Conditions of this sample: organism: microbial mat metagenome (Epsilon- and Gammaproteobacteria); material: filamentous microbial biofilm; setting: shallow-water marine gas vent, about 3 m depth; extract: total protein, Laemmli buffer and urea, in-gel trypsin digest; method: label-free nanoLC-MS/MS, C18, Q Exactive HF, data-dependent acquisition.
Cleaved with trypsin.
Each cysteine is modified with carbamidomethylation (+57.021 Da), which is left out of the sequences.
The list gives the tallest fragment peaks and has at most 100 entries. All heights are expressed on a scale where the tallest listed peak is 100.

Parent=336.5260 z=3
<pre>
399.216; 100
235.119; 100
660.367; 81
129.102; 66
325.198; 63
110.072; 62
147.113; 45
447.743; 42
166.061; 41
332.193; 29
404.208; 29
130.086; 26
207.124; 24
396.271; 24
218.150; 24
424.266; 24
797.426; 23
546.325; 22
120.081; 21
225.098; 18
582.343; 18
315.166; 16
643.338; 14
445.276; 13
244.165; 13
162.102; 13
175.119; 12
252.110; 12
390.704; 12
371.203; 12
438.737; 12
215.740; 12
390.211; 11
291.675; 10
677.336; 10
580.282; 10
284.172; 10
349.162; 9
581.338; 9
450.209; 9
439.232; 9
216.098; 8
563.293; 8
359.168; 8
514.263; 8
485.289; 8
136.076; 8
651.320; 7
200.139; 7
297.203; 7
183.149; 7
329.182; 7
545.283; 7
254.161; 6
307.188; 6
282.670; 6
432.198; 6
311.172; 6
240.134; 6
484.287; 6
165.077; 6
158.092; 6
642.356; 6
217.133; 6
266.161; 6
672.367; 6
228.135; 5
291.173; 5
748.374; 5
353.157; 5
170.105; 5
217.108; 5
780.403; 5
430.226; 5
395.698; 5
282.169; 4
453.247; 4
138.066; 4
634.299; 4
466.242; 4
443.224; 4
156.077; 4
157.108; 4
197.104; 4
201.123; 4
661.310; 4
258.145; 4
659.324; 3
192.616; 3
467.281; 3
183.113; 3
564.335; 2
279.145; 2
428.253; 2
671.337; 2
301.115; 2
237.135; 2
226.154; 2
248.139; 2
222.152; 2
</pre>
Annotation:
- y1, 147.113
- y2, 218.150
- y3, 332.193
- y4, 445.276
- y5, 546.325
- y6, 660.367
- y7, 797.426
- y7 2+, 399.216
- y8 2+, 447.743
- b5, 563.293
- y1-H2O, 129.102
- y1-NH3, 130.086
- y2-H2O, 200.139
- y2-NH3, 201.123
- y3-NH3, 315.166
- y4-NH3, 428.253
- y6-H2O, 642.356
- y6-NH3, 643.338
- y7-NH3, 780.403
- y7-H2O 2+, 390.211
- y7-NH3 2+, 390.704
- y8-H2O 2+, 438.737
- y8-NH3 2+, 439.232
- b5-H2O, 545.283
- a2, 183.149
- internal PH-CO, 207.124
- internal NT, 216.098
- internal LN, 228.135
- internal PH, 235.119
- internal HN, 252.110
- internal NTL-H2O, 311.172
- internal NTL, 329.182
- internal PHN, 349.162
- internal HNT, 353.157
- internal NTLN, 443.224
- internal PHNT, 450.209
- internal HNTL, 466.242
- internal PHNTLN, 677.336
- immonium H, 110.072
Best hit: IPHNTLNAK - near certain
Modifications: none
Molecular formula: C44H74N14O13
Calculated mass: 1006.5560 Da
Precursor error: +0.2 ppm
Backbone bonds with an ion: 8 of 8
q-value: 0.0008
Order not shown by the fragments: none